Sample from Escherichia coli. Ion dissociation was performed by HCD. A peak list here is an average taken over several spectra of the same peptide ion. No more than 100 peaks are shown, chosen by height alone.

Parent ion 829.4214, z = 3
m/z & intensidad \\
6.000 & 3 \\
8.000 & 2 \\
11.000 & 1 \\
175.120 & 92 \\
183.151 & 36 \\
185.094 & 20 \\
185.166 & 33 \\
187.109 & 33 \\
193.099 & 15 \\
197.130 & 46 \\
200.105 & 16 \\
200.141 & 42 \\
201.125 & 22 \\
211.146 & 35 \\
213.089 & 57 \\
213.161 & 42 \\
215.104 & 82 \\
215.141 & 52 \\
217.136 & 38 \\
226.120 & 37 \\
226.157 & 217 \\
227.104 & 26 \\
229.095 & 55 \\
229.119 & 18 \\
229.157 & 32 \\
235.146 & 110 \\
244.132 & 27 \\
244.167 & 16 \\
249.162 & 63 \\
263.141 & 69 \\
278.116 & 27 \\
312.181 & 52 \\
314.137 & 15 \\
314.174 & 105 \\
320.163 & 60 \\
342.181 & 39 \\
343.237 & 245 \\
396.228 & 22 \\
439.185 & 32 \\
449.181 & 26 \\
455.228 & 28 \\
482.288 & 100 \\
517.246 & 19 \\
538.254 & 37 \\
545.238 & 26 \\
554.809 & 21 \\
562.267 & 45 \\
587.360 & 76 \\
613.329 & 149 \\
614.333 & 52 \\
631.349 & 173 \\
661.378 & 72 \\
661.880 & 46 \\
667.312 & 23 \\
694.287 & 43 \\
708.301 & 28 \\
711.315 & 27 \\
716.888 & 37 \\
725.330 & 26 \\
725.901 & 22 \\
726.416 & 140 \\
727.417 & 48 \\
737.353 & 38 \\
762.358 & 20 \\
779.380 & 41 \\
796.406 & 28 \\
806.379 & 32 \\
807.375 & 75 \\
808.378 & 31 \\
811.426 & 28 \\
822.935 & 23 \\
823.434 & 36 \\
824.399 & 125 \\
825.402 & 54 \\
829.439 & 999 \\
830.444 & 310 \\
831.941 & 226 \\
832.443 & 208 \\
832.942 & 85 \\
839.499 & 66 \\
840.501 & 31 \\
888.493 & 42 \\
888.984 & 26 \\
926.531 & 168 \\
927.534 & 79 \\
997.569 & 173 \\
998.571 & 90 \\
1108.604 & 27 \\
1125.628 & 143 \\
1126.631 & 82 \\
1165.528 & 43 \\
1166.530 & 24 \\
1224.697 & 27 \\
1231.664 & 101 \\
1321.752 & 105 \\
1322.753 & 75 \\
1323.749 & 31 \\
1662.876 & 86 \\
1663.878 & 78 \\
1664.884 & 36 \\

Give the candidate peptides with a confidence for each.
- VYGYNNIPDEPVQASLIMGIHR, confident, 99%

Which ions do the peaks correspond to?
y1 175.12, IP-CO internal 183.15, PD-CO internal 185.09, PV internal 197.13, QA internal 200.11, SL internal 201.13, IP internal 211.15, PD internal 213.09, EP internal 227.10, NN internal 229.10, a2 235.15, b2 263.14, YN internal 278.12, y2 312.18, b3 320.16, NNI internal 342.18, PVQA internal 396.23, PDEP internal 439.19, GYNN internal 449.18, y4 482.29, PDEPV internal 538.25, y10-NH3²⁺ 554.81, y5 613.33, y5 iso1 614.33, y12²⁺ 661.38, y12²⁺ iso1 661.88, b6-NH3 694.29, b6 711.32, y13²⁺ 725.90, y6 726.42, y6 iso1 727.42, a7 796.41, b7-NH3 807.38, b7-NH3 iso1 808.38, y15-H2O²⁺ 822.94, y15-H2O²⁺ iso1 823.43, b7 824.40, b7 iso1 825.40, p³⁺ 829.44, y15²⁺ 831.94, y15²⁺ iso1 832.44, y15²⁺ iso2 832.94, y7 839.50, y7 iso1 840.50, y8 926.53, y8 iso1 927.53, y9 997.57, y9 iso1 998.57, y10-NH3 1108.60, y10 1125.63, y10 iso1 1126.63, b10 1165.53, b10 iso1 1166.53, y11 1224.70, y12 1321.75, y12 iso1 1322.75, y12 iso2 1323.75, y15 1662.88, y15 iso1 1663.88, y15 iso2 1664.88

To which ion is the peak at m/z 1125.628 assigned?
mz=1125.628; ion=y10; description=the last 10 residues (QASLIMGIHR), charge 1+

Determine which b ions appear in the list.
b2, b3, b6, b7 and b10.

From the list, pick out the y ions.
y1, y2, y4, y5, y6, y7, y8, y9, y10, y11, y12, y13 and y15.